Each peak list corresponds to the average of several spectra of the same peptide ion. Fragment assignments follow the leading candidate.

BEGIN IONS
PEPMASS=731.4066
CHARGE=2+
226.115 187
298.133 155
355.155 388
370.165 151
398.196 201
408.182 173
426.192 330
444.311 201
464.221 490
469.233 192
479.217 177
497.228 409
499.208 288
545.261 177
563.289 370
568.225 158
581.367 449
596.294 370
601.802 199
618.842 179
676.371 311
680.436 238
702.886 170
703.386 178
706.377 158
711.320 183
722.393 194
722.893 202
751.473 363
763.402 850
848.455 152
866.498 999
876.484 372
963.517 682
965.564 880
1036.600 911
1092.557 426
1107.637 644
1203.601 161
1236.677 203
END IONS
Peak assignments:
y8	866.498
y10	1036.600
y9	965.564
y11	1107.637
y5	581.367
b6	497.228
b4	355.155
b7	596.294
y7	751.473
b5	426.192
y6	680.436
y12	1236.677
parent-H2O^2+ M+1	722.893
y4	444.311
a5	398.196
b13^2+	601.802
parent-H2O^2+	722.393
a6	469.233
b3	226.115
b8	711.320
y12^2+	618.842
y14^2+ M+1	703.386
b12^2+	545.261
b6-H2O	479.217
b5-H2O	408.182
y14^2+	702.886
int(PAE)	298.133
Candidates, best first:
1) GPAEAAVDAVHAILK (prob. 0.99)
Calculated mass: 1460.7987 Da
Matched intensity: 66%
Stretches of unproven order: P2-A3, L14-K15

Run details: Taxonomy: Zea mays. Fragmentation: CID.